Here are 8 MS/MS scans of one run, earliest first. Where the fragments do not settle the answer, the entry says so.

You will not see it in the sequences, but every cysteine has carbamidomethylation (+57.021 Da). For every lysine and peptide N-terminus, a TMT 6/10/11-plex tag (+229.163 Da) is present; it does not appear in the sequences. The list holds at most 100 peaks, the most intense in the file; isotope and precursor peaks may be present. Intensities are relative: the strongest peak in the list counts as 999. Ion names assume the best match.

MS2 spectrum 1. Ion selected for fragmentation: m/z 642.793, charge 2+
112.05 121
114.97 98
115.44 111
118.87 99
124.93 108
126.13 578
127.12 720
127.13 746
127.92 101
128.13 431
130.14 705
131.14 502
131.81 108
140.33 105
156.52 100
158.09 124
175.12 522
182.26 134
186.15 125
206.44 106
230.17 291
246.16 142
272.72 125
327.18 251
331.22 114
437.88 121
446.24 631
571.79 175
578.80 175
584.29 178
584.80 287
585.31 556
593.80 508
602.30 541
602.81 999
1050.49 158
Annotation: 175.12: y1 | 246.16: y2 | 585.31: y5 | 331.22: b1 | 446.24: b2 | 158.09: y1-NH3 | 602.30: b4-H3PO4 | 593.80: precursor-H3PO4++ | 230.17: whole tag | 126.13: reporter | 127.12: reporter | 127.13: reporter | 128.13: reporter | 130.14: reporter | 131.14: reporter
Putative peptide: TDSS[+79.9663]PNQAR
Estimated confidence: 90%
Alternative assignments: TDS[+79.9663]SPNQAR 5%
Localization is not certain.
Theoretical neutral mass: 1283.5710 Da | Residues whose order the peaks leave open: S3-S4, P5-Q7

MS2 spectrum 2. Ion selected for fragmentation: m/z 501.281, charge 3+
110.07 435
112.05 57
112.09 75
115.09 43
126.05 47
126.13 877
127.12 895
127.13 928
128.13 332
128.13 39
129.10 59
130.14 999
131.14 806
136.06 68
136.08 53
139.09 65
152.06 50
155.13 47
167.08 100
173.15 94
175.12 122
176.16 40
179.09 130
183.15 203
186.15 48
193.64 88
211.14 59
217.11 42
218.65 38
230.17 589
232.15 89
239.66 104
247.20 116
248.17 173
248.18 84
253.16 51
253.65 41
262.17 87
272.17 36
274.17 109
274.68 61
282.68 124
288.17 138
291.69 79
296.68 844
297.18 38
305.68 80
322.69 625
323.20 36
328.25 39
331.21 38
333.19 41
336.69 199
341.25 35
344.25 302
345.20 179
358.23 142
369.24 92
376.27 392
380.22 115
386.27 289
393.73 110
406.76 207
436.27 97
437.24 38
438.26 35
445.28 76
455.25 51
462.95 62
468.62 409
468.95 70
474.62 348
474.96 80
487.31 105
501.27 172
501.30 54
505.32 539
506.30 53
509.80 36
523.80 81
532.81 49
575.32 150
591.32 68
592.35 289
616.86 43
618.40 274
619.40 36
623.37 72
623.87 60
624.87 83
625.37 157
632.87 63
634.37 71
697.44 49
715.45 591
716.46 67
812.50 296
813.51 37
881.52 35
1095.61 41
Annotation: 376.27: y1 | 505.32: y2 | 253.16: y2++ | 618.40: y3 | 715.45: y4 | 358.23: y4++ | 812.50: y5 | 406.76: y5++ | 386.27: b1 | 193.64: b1++ | 262.17: b2++ | 487.31: y2-H2O | 697.44: y4-H2O | 881.52: y6-H3PO4 | 509.80: y7-H3PO4++ | 506.30: b2-NH3 | 253.65: b2-NH3++ | 592.35: b3-H3PO4 | 296.68: b3-H3PO4++ | 345.20: b4-H3PO4++ | 393.73: b5-H3PO4++ | 468.62: precursor-H3PO4+++ | 183.15: PI-CO internal | 211.14: PI internal | 437.24: PPIE internal | 110.07: imm(H) | 112.09: imm(R-NH3) | 230.17: whole tag | 126.13: reporter | 127.12: reporter | 127.13: reporter | 128.13: reporter | 128.13: reporter | 130.14: reporter | 131.14: reporter | 297.18: b3-H3PO4++ M+1 | 468.95: precursor-H3PO4+++ M+1 | 619.40: y3 M+1 | 716.46: y4 M+1 | 813.51: y5 M+1
Putative peptide: RHS[+79.9663]PPIEK
Estimated confidence: 99%
Theoretical neutral mass: 1500.8220 Da | Residues whose order the peaks leave open: none

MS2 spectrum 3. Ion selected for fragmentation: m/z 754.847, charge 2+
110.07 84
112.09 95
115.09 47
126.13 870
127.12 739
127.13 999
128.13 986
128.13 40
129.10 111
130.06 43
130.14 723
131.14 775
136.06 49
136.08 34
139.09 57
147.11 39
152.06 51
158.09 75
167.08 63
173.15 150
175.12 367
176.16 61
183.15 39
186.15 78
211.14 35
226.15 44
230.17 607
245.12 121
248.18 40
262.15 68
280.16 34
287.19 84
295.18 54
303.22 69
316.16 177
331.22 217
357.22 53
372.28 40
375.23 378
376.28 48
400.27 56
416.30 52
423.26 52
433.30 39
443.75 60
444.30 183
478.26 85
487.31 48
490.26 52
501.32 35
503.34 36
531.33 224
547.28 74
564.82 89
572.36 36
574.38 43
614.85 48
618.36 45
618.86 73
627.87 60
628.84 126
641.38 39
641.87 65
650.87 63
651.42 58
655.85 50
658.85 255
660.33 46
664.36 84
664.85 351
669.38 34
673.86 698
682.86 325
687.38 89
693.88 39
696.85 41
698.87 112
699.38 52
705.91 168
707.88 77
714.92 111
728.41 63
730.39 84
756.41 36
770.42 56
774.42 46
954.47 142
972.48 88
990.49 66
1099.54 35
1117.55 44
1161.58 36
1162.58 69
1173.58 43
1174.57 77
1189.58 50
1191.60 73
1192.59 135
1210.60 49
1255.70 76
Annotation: 175.12: y1 | 262.15: y2 | 375.23: y3 | 490.26: y4 | 331.22: b1 | 444.30: b2 | 531.33: b3 | 618.36: b4 | 158.09: y1-NH3 | 245.12: y2-NH3 | 357.22: y3-H2O | 660.33: y6-CH4SO | 687.38: b5-H3PO4 | 774.42: b6-H3PO4 | 303.22: a1 | 416.30: a2 | 503.34: a3 | 112.09: imm(R-NH3) | 230.17: whole tag | 126.13: reporter | 127.12: reporter | 127.13: reporter | 128.13: reporter | 128.13: reporter | 130.14: reporter | 131.14: reporter
Putative peptide: TLSSS[+79.9663]SM[+15.9949]DLSR
Estimated confidence: 70%
Alternative assignments: TLSSSS[+79.9663]M[+15.9949]DLSR 25%; TLSS[+79.9663]SSM[+15.9949]DLSR 5%
Localization is not certain.

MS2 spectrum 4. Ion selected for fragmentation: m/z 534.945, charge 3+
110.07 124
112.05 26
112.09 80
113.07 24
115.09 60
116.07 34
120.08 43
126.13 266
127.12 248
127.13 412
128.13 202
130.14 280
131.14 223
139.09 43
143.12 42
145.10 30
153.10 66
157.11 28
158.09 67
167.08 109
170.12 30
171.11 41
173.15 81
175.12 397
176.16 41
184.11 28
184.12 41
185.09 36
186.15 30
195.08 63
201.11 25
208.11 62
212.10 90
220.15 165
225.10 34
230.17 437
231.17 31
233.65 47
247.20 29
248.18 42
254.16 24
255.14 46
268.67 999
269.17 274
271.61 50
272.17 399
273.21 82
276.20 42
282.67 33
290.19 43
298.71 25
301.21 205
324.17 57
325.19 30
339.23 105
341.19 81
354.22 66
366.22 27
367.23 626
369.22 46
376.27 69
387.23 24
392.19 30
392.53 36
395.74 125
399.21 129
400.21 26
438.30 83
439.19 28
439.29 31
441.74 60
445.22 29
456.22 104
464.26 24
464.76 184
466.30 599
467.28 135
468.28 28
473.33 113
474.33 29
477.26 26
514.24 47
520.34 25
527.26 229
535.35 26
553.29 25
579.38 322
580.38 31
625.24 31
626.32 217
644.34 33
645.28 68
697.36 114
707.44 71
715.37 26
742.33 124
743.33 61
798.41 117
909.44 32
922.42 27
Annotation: 175.12: y1 | 272.17: y2 | 625.24: y5 | 367.23: b1 | 184.12: b1++ | 466.30: b2 | 233.65: b2++ | 579.38: b3 | 290.19: b3++ | 707.44: b4 | 354.22: b4++ | 157.11: y1-H2O | 158.09: y1-NH3 | 254.16: y2-H2O | 255.14: y2-NH3 | 341.19: y3-H3PO4 | 456.22: y4-H3PO4 | 527.26: y5-H3PO4 | 626.32: y6-H3PO4 | 697.36: y7-H3PO4 | 798.41: y8-H3PO4 | 395.74: b5-H2O++ | 339.23: a1 | 438.30: a2 | 143.12: AV-CO internal | 171.11: AV internal | 110.07: imm(H) | 112.09: imm(R-NH3) | 230.17: whole tag | 126.13: reporter | 127.12: reporter | 127.13: reporter | 128.13: reporter | 130.14: reporter | 131.14: reporter | 231.17: whole tag M+1 | 580.38: b3 M+1
Putative peptide: HVLQTAVADS[+79.9663]PR
Estimated confidence: 99%
Theoretical neutral mass: 1601.8130 Da | Residues whose order the peaks leave open: T5-V7, A8-S10

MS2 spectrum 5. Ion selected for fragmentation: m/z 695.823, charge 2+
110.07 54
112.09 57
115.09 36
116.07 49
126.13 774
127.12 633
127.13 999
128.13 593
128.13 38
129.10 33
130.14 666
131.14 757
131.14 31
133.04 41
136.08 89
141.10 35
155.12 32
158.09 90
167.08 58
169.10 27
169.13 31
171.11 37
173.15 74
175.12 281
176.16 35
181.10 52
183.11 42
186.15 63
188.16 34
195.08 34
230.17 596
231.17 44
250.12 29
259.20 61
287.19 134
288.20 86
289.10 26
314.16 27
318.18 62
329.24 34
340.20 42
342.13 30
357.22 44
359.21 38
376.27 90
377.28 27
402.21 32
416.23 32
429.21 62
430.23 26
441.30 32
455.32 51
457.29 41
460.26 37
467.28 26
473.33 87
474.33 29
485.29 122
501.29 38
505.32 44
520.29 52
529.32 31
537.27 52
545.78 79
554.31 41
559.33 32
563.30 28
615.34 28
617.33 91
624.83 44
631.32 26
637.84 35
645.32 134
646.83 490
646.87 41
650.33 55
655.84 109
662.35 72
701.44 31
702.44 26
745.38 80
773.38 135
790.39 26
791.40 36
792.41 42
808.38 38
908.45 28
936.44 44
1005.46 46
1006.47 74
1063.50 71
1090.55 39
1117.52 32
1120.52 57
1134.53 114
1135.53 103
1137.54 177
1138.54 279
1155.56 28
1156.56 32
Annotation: 175.12: y1 | 288.20: y2 | 287.19: b1 | 485.29: b3 | 645.32: b4 | 773.38: b5 | 936.44: b6 | 158.09: y1-NH3 | 357.22: y3-H3PO4 | 520.29: y4-H3PO4 | 808.38: y6-H3PO4 | 1006.47: y8-H3PO4 | 467.28: b3-H2O | 1005.46: b7-H3PO4 | 259.20: a1 | 457.29: a3 | 617.33: a4 | 745.38: a5 | 908.45: a6 | 646.83: precursor-H3PO4++ | 112.09: imm(R-NH3) | 133.04: imm(C(cam)) | 136.08: imm(Y) | 230.17: whole tag | 126.13: reporter | 127.12: reporter | 127.13: reporter | 128.13: reporter | 128.13: reporter | 130.14: reporter | 131.14: reporter | 131.14: reporter | 231.17: whole tag M+1
Putative peptide: GPTCQYS[+79.9663]LR
Estimated confidence: 99%
Theoretical neutral mass: 1389.6315 Da | Residues whose order the peaks leave open: P2-T3

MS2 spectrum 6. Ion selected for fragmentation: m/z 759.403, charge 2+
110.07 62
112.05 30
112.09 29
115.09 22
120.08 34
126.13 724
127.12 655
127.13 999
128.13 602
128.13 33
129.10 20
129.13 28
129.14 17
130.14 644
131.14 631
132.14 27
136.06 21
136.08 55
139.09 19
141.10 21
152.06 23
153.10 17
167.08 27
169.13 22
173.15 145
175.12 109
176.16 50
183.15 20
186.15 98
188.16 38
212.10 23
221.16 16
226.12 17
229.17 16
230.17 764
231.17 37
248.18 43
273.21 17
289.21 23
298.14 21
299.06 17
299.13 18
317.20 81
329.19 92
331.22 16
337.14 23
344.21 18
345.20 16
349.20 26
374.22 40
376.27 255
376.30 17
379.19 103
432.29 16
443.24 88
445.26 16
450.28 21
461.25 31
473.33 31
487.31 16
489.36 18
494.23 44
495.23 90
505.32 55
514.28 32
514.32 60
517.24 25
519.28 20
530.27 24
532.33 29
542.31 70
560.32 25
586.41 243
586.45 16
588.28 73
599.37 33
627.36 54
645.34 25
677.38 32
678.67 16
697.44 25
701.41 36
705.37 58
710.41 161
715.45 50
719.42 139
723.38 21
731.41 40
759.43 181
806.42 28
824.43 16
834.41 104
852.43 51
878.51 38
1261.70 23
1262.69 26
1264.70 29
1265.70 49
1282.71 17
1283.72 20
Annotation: 376.27: y1 | 489.36: y2 | 586.41: y3 | 715.45: y4 | 878.51: y5 | 317.20: b1 | 374.22: b2 | 697.44: y4-H2O | 443.24: b3-H3PO4 | 542.31: b4-H3PO4 | 705.37: b5-H3PO4 | 834.41: b6-H3PO4 | 289.21: a1 | 710.41: precursor-H3PO4++ | 136.08: imm(Y) | 230.17: whole tag | 126.13: reporter | 127.12: reporter | 127.13: reporter | 128.13: reporter | 128.13: reporter | 129.13: reporter | 129.14: reporter | 130.14: reporter | 131.14: reporter | 132.14: reporter M+1 | 231.17: whole tag M+1
Putative peptide: SGS[+79.9663]VYEPLK
Estimated confidence: 99%
Theoretical neutral mass: 1516.7944 Da | Residues whose order the peaks leave open: S3-V4

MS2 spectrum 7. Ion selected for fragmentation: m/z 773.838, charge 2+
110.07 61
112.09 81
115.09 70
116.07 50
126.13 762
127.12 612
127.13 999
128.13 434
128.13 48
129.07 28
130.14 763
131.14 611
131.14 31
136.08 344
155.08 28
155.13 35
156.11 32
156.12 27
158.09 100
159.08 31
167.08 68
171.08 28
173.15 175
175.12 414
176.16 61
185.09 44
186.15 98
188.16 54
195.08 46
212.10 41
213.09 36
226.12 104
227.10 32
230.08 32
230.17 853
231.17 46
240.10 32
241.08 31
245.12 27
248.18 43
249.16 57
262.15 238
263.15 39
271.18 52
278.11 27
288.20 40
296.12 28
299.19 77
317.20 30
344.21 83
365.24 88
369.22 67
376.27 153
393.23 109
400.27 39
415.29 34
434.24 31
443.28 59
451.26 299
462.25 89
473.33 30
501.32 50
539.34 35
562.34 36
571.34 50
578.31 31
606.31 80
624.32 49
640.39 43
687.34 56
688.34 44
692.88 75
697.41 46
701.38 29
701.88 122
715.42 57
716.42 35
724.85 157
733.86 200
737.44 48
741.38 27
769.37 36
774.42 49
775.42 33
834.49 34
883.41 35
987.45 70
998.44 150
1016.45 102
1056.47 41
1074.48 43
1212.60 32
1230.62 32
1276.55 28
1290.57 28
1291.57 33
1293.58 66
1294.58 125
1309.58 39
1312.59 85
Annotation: 175.12: y1 | 288.20: y2 | 451.26: y3 | 987.45: y8 | 393.23: b1 | 158.09: y1-NH3 | 271.18: y2-NH3 | 434.24: y3-NH3 | 1056.47: y9-H3PO4 | 462.25: b2-H3PO4 | 606.31: b4-H3PO4 | 769.37: b5-H3PO4 | 883.41: b6-H3PO4 | 998.44: b7-H3PO4 | 365.24: a1 | 724.85: precursor-H3PO4++ | 112.09: imm(R-NH3) | 136.08: imm(Y) | 230.17: whole tag | 126.13: reporter | 127.12: reporter | 127.13: reporter | 128.13: reporter | 128.13: reporter | 130.14: reporter | 131.14: reporter | 131.14: reporter | 231.17: whole tag M+1
Putative peptide: YS[+79.9663]GSYNDYLR
Estimated confidence: 55%
Alternative assignments: YSGS[+79.9663]YNDYLR 35%
Localization is not certain.

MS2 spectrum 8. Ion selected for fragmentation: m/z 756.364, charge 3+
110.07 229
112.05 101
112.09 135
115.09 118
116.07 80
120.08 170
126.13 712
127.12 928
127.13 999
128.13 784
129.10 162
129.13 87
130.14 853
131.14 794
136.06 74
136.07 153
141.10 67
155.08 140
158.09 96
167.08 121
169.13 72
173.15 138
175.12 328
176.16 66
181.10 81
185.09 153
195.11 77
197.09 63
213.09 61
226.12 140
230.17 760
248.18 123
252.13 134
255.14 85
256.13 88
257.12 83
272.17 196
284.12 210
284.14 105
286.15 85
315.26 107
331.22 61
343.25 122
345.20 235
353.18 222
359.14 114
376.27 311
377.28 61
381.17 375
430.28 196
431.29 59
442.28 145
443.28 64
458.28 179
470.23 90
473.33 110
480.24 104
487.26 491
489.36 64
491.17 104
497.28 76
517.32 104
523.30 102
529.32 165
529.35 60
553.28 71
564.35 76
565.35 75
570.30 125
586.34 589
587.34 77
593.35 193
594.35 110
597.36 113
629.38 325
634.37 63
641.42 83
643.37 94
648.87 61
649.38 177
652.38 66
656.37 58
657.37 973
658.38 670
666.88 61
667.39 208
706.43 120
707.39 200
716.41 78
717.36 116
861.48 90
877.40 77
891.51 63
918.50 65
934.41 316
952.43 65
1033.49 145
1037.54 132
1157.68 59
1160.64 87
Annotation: 175.12: y1 | 487.26: y4 | 345.20: b1 | 458.28: b2 | 529.32: b3 | 586.34: b4 | 657.37: b5 | 1037.54: b9 | 158.09: y1-NH3 | 470.23: y4-NH3 | 570.30: y5-H3PO4 | 717.36: y6-H3PO4 | 877.40: y7-H3PO4 | 934.41: y8-H3PO4 | 1033.49: y9-H3PO4 | 430.28: a2 | 629.38: a5 | 226.12: GAP internal | 252.13: PPG internal | 284.12: PGE internal | 381.17: PPGE internal | 480.24: PPGEV internal | 112.09: imm(R-NH3) | 120.08: imm(F) | 230.17: whole tag | 126.13: reporter | 127.12: reporter | 127.13: reporter | 128.13: reporter | 129.13: reporter | 130.14: reporter | 131.14: reporter | 431.29: a2 M+1 | 587.34: b4 M+1 | 658.38: b5 M+1
Putative peptide: DLAGAPPGEVVGCFT[+79.9663]PQSR
Estimated confidence: 99%
Theoretical neutral mass: 2266.0656 Da | Residues whose order the peaks leave open: P6-E9, V10-T15, P16-S18

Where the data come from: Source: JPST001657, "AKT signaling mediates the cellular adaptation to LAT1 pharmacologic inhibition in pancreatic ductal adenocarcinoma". The analysed material came from Homo sapiens. Digest: trypsin. Instrument | Q Exactive.